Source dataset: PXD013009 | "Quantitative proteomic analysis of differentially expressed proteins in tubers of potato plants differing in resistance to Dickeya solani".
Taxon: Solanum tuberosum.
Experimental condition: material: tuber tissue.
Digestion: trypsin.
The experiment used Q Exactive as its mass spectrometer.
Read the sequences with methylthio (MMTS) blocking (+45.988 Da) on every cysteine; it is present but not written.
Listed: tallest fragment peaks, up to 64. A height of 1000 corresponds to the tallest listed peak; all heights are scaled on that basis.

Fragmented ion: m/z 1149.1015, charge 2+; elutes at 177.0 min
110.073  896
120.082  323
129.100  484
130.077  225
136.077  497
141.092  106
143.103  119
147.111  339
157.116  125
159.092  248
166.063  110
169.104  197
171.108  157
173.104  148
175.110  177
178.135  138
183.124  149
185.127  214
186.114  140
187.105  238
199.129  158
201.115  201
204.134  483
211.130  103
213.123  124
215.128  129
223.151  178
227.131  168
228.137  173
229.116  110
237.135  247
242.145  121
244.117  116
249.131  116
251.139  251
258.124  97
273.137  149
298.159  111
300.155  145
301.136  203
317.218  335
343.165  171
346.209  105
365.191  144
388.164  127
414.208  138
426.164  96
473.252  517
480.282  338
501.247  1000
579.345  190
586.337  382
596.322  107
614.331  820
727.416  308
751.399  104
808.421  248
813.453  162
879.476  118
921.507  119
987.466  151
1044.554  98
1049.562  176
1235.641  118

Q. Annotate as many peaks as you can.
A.
- 147.111: y1+ +K
- 204.134: y2+ +G
- 317.218: y3+ +L
- 480.282: y4+ +Y
- 579.345: y5+ +V
- 751.399: y7+ +GD
- 808.421: y8+ +G
- 921.507: y9+ +L
- 1049.562: y11+ +GA
- 1235.641: y12+ +W
- 501.247: b4+
- 614.331: b5+ +I
- 727.416: b6+ +I
- 187.105: y2-NH3+
- 596.322: b5-H2O+
- 1044.554: b9-H2O+
- 473.252: a4+
- 586.337: a5+
- 185.127: int AL
- 388.164: int SYH
- 110.073: Imm-H
- 120.082: Imm-F
- 136.077: Imm-Y
- 159.092: Imm-W

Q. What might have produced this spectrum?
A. LSYHIISTFWGALGGDVYLGK
Match probability: 99%
Other possibilities: none close

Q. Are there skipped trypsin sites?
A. None present.

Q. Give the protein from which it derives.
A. Probable serine protease inhibitor 6 (Q41433), residues 48 to 68; the same sequence is also encoded elsewhere (other genes: 1).